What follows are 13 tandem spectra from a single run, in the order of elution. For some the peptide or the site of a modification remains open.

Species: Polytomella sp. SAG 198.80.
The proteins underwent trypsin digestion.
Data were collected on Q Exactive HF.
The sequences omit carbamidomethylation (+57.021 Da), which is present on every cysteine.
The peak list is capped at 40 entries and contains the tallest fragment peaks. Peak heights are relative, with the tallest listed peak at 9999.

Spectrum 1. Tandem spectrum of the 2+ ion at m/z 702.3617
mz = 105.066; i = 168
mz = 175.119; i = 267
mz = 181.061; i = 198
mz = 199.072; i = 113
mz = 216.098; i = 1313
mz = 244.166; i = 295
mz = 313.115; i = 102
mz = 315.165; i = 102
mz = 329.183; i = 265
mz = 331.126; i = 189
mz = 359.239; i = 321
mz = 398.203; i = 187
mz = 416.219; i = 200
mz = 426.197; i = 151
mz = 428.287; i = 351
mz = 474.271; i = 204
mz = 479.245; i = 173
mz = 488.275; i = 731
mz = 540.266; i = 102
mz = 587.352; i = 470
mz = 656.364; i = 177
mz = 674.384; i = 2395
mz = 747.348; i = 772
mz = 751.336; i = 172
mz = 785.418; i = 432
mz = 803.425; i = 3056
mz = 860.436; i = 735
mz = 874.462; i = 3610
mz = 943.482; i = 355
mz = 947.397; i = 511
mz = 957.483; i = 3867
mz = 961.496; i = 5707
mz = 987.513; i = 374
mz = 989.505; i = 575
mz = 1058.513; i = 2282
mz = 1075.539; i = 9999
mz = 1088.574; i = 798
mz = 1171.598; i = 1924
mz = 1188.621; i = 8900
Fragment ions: y1 (175.119); b2-NH3 (199.072); b2 (216.098); int. LNS (315.165); b3 (329.183); y3 (359.239); b4-NH3 (426.197); y5 (587.352); y6 (674.384); y7-H2O (785.418); y7 (803.425); y8 (874.462); y9-H2O (943.482); y9 (961.496); y10-NH3 (1058.513); y10 (1075.539); y11-NH3 (1171.598); y11 (1188.621)
Proposed peptides:
1) SQLNSAESVELAR [firm]
Share of listed intensity explained: 79% | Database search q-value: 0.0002 | Protein match: Clathrin heavy chain (PPAR00522_LOCUS12783, A0A7S0V4E8) | Order not shown by the fragments: S1-Q2, V9-E10, L11-A12

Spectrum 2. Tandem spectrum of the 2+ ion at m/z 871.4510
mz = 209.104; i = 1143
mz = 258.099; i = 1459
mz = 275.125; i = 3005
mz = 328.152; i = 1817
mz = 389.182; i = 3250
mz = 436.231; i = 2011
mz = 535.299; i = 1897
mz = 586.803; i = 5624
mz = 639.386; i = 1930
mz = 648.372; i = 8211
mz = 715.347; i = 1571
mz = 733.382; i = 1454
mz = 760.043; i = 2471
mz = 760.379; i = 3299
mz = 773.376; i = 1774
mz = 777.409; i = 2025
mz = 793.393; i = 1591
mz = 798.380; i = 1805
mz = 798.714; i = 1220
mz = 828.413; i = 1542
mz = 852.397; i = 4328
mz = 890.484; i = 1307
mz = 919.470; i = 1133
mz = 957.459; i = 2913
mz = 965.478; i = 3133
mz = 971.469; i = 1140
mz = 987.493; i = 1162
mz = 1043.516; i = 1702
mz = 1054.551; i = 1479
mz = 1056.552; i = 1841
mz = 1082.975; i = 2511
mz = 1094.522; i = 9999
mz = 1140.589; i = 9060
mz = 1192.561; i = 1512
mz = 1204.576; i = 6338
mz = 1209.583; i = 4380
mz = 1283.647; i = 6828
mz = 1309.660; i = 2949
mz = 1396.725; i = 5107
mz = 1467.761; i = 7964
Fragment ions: int. HA (209.104); b2 (275.125); b3-H2O (328.152); int. PYQ (389.182); y5 (648.372); y6-NH3 (760.379); y6 (777.409); b7 (852.397); y7 (890.484); b8 (965.478); b9 (1094.522); y10 (1283.647); y11 (1396.725); y12 (1467.761)
Proposed peptides:
1) HHAITEYIEPYQIK [good]
Share of listed intensity explained: 49% | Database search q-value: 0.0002 | Protein match: NADH dehydrogenase [ubiquinone] 1 alpha subcomplex subunit 6 (PPAR00522_LOCUS435, A0A7S0UM40) | Order not shown by the fragments: T5-Y7, P10-K14

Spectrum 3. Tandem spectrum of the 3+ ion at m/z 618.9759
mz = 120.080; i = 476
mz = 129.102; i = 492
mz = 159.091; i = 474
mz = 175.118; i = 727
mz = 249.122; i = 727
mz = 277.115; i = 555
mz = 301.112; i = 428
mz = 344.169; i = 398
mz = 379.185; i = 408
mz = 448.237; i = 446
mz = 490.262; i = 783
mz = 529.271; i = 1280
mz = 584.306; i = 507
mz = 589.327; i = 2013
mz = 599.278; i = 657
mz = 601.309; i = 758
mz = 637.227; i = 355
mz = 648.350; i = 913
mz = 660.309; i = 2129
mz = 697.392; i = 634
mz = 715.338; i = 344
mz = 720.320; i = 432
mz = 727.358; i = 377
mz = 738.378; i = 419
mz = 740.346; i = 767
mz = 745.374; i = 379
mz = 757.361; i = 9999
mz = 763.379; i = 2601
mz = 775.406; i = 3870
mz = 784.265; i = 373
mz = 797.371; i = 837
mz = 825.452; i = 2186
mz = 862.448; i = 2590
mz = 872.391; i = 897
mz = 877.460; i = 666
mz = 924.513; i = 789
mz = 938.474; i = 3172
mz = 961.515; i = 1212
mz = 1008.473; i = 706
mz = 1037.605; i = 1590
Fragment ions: imm W (159.091); y1 (175.118); y6(2+) (379.185); y4 (529.271); y5 (660.309); y6 (757.361); y7 (872.391)
Proposed peptides:
1) WGKPSVTNLDPMEQPR [good]
Share of listed intensity explained: 32% | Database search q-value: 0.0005 | Protein match: Fructose-bisphosphatase (PPAR00522_LOCUS13262, A0A7S0V5S2) | Order not shown by the fragments: W1-L9, E13-P15

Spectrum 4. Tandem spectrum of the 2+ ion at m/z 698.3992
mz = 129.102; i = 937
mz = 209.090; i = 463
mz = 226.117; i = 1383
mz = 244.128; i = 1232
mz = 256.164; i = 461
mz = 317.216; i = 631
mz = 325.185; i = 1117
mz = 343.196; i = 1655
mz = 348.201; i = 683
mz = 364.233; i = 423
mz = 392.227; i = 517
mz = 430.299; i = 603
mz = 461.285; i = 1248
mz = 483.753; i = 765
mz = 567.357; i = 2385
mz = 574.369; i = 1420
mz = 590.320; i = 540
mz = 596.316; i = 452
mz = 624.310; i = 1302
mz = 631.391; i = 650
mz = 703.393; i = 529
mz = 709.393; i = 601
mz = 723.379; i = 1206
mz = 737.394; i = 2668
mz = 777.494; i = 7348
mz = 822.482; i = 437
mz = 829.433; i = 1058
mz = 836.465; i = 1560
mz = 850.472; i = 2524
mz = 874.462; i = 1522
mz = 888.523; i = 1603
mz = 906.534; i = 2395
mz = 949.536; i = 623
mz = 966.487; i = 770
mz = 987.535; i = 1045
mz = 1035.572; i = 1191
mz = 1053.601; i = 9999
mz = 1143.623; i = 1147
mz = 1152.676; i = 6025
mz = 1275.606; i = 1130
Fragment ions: y1-H2O (129.102); b2-H2O (226.117); b2 (244.128); y3 (317.216); b3-H2O (325.185); b3 (343.196); int. PIH (348.201); int. IHL (364.233); y4 (430.299); int. PIHL (461.285); b8(2+) (483.753); y5 (567.357); int. PIHLL (574.369); int. PIHLLG (631.391); y7 (777.494); b7 (829.433); y8-H2O (888.523); y8 (906.534); y9 (1053.601); y10 (1152.676)
Proposed peptides:
1) DKVFEPIHLLGK [firm]
Share of listed intensity explained: 68% | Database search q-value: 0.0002 | Protein match: Small ribosomal subunit protein uS9c (PPAR00522_LOCUS15566, A0A6U0XC29) | Order not shown by the fragments: D1-K2, P6-I7, L10-K12

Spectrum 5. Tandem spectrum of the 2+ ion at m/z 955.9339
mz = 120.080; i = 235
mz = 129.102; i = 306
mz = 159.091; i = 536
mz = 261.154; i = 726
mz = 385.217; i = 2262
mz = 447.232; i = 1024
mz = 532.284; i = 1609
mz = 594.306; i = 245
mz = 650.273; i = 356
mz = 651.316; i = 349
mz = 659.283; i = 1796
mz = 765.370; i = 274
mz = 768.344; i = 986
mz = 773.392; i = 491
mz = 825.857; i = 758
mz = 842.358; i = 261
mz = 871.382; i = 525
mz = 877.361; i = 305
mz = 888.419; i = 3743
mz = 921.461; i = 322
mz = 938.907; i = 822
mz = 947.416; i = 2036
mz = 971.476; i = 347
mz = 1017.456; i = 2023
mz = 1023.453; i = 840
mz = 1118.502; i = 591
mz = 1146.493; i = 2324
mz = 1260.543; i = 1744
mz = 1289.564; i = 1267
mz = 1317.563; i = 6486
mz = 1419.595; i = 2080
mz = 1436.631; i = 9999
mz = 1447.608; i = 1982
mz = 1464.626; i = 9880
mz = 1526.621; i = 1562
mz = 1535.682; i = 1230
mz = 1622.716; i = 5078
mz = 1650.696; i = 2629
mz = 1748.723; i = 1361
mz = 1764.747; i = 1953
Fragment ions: imm F (120.080); y1-H2O (129.102); imm W (159.091); y2 (261.154); b3 (385.217); y3 (447.232); b4 (532.284); y4 (594.306); b12-H2O(2+) (650.273); y5 (651.316); b12(2+) (659.283); y6 (765.370); b7 (773.392); b14(2+) (825.857); b8-NH3 (871.382); b8 (888.419); precursor-NH3(2+) (947.416); b9 (1017.456); y8 (1023.453); a10 (1118.502); b10 (1146.493); b11 (1260.543); a12 (1289.564); b12 (1317.563); a13 (1436.631); b13-NH3 (1447.608); b13 (1464.626); a14 (1622.716); b14 (1650.696); b15 (1764.747)
Proposed peptides:
1) RLDFPGSDEENGFWNK [firm]
Share of listed intensity explained: 87% | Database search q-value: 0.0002 | Protein match: Thioredoxin reductase (PPAR00522_LOCUS14287, A0A7S0V3V0) | Order not shown by the fragments: R1-D3, P5-S7

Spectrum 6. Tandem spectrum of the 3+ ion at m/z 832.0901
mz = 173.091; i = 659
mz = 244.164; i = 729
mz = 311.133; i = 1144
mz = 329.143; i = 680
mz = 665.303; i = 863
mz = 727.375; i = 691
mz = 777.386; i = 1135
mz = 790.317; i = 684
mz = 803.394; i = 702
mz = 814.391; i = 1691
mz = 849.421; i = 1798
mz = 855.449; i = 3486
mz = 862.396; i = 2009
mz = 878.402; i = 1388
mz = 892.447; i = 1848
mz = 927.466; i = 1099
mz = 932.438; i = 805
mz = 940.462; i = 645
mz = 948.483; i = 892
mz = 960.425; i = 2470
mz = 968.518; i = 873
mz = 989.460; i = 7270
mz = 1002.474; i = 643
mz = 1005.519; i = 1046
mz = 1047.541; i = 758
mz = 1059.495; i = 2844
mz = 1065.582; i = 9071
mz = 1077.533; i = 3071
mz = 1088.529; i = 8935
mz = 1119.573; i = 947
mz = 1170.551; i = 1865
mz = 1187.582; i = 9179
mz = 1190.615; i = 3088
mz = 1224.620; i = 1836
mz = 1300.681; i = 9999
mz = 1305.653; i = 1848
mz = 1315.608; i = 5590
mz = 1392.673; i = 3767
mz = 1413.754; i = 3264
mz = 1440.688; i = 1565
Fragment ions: a2 (173.091); b3-H2O (311.133); b3 (329.143); y6 (803.394); y15(2+) (927.466); y7 (932.438); y8 (989.460); y9 (1088.529); y10-NH3 (1170.551); y10 (1187.582); y11 (1300.681); y12 (1413.754)
Proposed peptides:
1) EAQLAQYNYILVVGEQERNEK [good]
Share of listed intensity explained: 44% | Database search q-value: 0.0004 | Protein match: threonine--tRNA ligase (PPAR00522_LOCUS19218, A0A7S0VMW3) | Order not shown by the fragments: E1-Q3, L4-Q6, Y7-Y9, Q16-K21

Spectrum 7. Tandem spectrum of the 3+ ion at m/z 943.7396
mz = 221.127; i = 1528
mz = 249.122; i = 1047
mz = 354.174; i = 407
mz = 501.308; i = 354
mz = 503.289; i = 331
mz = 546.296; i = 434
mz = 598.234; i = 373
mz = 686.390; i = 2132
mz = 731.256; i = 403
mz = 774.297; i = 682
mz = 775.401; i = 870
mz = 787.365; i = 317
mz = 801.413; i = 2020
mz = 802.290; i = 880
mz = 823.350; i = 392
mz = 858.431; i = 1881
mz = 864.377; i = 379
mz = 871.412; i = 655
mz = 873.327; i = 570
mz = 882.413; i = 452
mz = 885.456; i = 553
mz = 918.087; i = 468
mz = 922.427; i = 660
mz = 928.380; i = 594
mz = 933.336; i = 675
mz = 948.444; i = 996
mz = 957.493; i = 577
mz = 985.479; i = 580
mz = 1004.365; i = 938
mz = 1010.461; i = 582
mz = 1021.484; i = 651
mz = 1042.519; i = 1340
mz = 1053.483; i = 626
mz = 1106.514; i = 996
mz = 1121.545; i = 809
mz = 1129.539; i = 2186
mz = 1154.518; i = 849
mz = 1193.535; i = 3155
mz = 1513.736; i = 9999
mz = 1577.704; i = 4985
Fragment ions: a2 (221.127); b2 (249.122); y4 (501.308); y6 (686.390); y7 (801.413); y8 (948.444); y10-CH4SO (1042.519); y10 (1106.514); y11 (1193.535); y14 (1577.704)
Proposed peptides:
1) TFMADFEDSHAPTWSGTM[+15.9949]DGQVNLR [good]
Share of listed intensity explained: 38% | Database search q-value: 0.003 | Protein match: malate synthase (PPAR00522_LOCUS13351, A0A7S0V1W2) | Order not shown by the fragments: T1-F2, M3-A11, P12-W14, G16-T17, G20-Q21, V22-R25

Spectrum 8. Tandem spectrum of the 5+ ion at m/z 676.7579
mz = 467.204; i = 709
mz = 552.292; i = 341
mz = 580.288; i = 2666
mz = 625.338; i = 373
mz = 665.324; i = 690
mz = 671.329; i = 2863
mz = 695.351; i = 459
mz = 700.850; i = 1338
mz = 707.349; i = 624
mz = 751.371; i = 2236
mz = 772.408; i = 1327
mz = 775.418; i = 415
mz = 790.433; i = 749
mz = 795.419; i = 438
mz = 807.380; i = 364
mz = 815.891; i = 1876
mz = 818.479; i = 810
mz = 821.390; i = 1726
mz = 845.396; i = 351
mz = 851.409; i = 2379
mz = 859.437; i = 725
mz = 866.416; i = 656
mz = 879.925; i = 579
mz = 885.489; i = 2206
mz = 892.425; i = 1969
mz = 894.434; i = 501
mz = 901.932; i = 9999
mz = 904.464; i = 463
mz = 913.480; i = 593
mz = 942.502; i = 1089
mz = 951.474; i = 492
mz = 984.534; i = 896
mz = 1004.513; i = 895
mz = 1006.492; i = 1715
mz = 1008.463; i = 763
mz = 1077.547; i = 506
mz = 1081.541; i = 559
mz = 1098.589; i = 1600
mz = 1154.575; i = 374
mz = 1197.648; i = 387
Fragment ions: b3 (467.204); a4 (552.292); b4 (580.288); y5 (625.338); y6 (772.408); b6 (790.433); b7-H2O (859.437); y7 (885.489); b8-CH4SO (942.502); b8 (1006.492); y9 (1098.589); y10 (1197.648)
Proposed peptides:
1) RM[+15.9949]YLPLSEPAPLKDDEPITVNVLFNHVQK [good]
Share of listed intensity explained: 28% | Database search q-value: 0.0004 | Protein match: pyruvate decarboxylase (PPAR00522_LOCUS19080, A0A7S0VED7) | Order not shown by the fragments: R1-Y3, P5-L6, S7-E8, P9-T19, N21-V22, N25-K29

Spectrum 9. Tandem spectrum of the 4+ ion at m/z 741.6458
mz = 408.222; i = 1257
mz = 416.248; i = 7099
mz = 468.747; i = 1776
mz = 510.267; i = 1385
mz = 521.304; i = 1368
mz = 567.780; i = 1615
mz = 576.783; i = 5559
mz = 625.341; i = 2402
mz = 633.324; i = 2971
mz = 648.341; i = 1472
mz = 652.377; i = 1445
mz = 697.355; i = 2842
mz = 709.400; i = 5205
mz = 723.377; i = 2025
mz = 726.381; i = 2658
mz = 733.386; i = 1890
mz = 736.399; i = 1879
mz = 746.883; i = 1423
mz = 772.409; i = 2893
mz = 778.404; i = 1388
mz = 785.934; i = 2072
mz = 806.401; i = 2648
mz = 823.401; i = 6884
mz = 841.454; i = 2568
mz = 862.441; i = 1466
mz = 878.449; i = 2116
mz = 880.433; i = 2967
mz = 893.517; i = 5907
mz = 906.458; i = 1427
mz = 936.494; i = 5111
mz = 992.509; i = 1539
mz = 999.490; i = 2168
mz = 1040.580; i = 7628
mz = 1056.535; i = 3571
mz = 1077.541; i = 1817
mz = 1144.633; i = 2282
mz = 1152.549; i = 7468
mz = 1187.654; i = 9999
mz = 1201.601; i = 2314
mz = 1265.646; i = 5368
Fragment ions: y4 (416.248); b9(2+) (468.747); b10-H2O(2+) (510.267); b11-H2O(2+) (567.780); b11(2+) (576.783); b12(2+) (633.324); y6 (652.377); b13(2+) (697.355); y7 (709.400); y14(2+) (736.399); b14(2+) (746.883); y15(2+) (785.934); b8 (823.401); y16-NH3(2+) (841.454); b17-NH3(2+) (880.433); y9 (893.517); b9 (936.494); y10 (1040.580); b11 (1152.549); y11 (1187.654); b12 (1265.646)
Proposed peptides:
1) VKNHASGEITDLQVNGLFFAIGHVPATK [good]
Share of listed intensity explained: 70% | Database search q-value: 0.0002 | Protein match: Thioredoxin reductase (PPAR00522_LOCUS14287, A0A7S0V3V0) | Order not shown by the fragments: V1-E8, T10-D11, N15-L17, A20-I21, H23-V24, P25-K28

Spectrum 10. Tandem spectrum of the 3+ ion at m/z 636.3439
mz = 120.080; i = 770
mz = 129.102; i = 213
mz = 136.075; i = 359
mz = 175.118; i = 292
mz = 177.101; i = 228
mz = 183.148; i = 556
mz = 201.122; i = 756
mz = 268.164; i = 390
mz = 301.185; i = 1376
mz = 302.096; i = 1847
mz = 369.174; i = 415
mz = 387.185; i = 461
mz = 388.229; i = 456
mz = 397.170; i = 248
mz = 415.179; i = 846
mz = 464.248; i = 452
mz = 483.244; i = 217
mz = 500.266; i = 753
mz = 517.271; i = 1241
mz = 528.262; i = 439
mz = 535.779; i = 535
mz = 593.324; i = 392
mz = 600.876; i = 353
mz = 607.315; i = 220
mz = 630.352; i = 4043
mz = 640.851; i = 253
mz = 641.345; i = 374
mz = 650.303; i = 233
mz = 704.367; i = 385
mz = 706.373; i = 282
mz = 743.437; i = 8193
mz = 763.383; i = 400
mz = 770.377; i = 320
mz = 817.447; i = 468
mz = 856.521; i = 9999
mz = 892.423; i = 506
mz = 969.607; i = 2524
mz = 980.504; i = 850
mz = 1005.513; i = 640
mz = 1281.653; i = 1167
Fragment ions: y1-H2O (129.102); imm Y (136.075); a2 (201.122); y3 (301.185); y4 (464.248); y9(2+) (535.779); y11(2+) (640.851); y6 (706.373)
Proposed peptides:
1) DIPIGMPIHNLELYPGK [good]
Share of listed intensity explained: 10% | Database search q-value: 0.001 | Protein match: Ribosomal protein L2 C-terminal domain-containing protein (PPAR00522_LOCUS12827, A0A7S0V433) | Order not shown by the fragments: D1-M6, P7-I8, H9-L11, E12-L13, P15-K17

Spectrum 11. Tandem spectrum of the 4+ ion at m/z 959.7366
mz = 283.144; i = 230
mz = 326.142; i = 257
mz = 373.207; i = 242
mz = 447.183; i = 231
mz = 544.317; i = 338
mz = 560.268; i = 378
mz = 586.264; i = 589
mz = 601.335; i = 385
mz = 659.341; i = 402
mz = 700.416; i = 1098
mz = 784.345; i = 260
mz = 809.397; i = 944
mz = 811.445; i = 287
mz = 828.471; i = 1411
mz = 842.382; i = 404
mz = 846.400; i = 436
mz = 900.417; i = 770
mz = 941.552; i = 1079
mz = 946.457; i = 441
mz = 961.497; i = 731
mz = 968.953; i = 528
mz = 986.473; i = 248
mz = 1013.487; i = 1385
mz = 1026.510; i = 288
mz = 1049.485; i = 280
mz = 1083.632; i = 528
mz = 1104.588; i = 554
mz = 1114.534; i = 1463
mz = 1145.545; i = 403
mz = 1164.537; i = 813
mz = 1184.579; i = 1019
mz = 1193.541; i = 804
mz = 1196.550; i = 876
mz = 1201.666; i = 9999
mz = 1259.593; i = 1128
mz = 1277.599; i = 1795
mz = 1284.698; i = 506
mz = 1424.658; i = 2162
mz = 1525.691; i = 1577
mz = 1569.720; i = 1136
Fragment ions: a2 (283.144); int. PNN (326.142); y5 (544.317); int. PNNLM[+15.9949] (586.264); y11(2+) (601.335); y7 (700.416); y8-NH3 (811.445); y8 (828.471); b16(2+) (842.382); y9 (941.552); b19(2+) (968.953); y11 (1201.666); y12-CH4SO (1284.698); b15 (1569.720)
Proposed peptides:
1) YFNPIGAHPSGEIGENPVGIPNNLM[+15.9949]PYIQGVALGQR [tentative]

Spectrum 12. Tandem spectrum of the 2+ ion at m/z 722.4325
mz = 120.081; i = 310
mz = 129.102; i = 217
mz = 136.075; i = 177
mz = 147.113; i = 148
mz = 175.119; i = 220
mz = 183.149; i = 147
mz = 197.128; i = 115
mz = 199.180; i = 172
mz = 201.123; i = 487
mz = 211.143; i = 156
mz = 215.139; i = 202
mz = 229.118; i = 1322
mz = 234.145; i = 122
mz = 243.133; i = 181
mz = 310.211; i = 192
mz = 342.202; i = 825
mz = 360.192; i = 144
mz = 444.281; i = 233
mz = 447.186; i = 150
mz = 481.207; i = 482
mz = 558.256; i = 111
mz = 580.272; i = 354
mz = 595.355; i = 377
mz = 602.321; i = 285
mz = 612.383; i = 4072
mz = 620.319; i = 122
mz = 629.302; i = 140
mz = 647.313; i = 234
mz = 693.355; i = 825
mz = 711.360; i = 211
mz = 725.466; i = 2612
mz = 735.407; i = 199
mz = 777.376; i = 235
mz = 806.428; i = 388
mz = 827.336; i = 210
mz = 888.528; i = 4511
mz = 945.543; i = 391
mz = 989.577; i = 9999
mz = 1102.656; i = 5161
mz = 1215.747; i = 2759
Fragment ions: imm Y (136.075); y1 (175.119); int. LP-CO (183.149); int. LT-H2O (197.128); a2 (201.123); int. LP (211.143); int. LT (215.139); b2 (229.118); int. EL (243.133); int. PIV (310.211); b3 (342.202); y5-NH3 (595.355); y5 (612.383); y6 (725.466); y7 (888.528); y8 (989.577); y9 (1102.656); y10 (1215.747)
Proposed peptides:
1) VELLTYLPIVQR [firm]
Share of listed intensity explained: 86% | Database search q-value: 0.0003 | Protein match: ENTH domain-containing protein (PPAR00522_LOCUS11128, A0A7S0UXI3) | Order not shown by the fragments: V1-E2, P8-Q11

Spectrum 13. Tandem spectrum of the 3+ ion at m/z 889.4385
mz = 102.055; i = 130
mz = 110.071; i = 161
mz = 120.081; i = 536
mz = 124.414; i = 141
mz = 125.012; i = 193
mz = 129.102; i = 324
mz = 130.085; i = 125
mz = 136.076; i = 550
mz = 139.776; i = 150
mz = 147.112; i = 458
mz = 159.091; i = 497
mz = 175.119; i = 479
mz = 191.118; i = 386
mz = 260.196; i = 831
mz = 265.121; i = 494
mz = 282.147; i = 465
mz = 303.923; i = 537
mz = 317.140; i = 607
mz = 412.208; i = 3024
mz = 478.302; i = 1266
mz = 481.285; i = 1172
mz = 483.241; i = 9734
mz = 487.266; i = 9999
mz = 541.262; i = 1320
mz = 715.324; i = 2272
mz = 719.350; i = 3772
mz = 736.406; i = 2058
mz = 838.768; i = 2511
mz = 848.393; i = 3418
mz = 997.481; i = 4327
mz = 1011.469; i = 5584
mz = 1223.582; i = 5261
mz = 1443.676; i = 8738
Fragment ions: imm E (102.055); imm F (120.081); y1-H2O (129.102); y1-NH3 (130.085); imm Y (136.076); y1 (147.112); imm W (159.091); a2 (191.118); y4 (487.266); int. PSNLE (541.262); y6 (719.350); y7 (848.393); y8 (1011.469); b13 (1443.676)
Proposed peptides:
1) AFPSNLEVLEDVEIVYETMPGWK [good]
Share of listed intensity explained: 50% | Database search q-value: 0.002 | Protein match: Adenylosuccinate synthetase (A6XGV9) | Order not shown by the fragments: A1-E13, I14-V15, T18-M19, P20-W22